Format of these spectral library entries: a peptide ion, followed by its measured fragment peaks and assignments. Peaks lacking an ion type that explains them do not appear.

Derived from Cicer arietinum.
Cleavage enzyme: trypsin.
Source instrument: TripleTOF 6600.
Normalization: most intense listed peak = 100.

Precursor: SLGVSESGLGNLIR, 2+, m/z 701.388
173.128 46 a2
175.118 10 y1
201.122 13 b2
258.148 43 b3
357.211 7 b4
515.322 7 y4
572.352 17 y5
685.437 13 y6
742.456 20 y7
812.460 7 y8-NH3
829.495 43 y8
958.529 20 y9
1027.571 7 y10-H2O
1028.552 7 y10-NH3
1045.562 100 y10
1144.634 8 y11
1201.644 28 y12
Conf.: 99%

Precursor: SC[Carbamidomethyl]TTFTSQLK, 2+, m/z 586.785
129.102 18 y1-H2O
147.114 12 y1
248.073 18 b2
260.194 6 y2
370.250 9 y3-H2O
475.290 15 y4
534.266 3 y9-H2O 2+
543.265 9 y9 2+
576.337 18 y5
723.408 41 y6
824.453 44 y7
907.501 15 y8-H2O
925.506 100 y8
Conf.: 99%

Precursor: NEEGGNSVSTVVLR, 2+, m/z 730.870
216.098 48 a2
226.084 25 b2-H2O
244.095 65 b2
358.173 10 internal GNSV
373.135 27 b3
387.228 10 internal VSTV
486.342 20 y4
587.381 30 y5
671.230 10 b7-NH3
674.422 100 y6
688.253 10 b7
773.484 45 y7
860.519 45 y8
957.552 15 y9-NH3
974.553 25 y9
1031.594 15 y10
1088.614 96 y11
1217.662 75 y12
Conf.: 99%

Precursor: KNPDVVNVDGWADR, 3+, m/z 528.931
175.119 14 y1
186.122 33 internal VN-CO
214.120 9 internal VN
226.116 14 b2-NH3
243.149 14 b2
290.151 14 y2
344.161 14 y3-NH3
361.181 28 y3
426.195 14 internal NPDV
455.230 14 b4
523.263 14 p-NH3 3+
525.264 14 internal PDVVN
554.291 84 b5
604.284 75 y5
636.327 28 b6-NH3
653.358 33 b6
701.302 19 y6-H2O
702.295 23 y6-NH3
719.307 100 y6
750.379 28 b7-NH3
767.402 79 b7
914.427 9 y8-H2O
932.437 22 y8
Conf.: 99%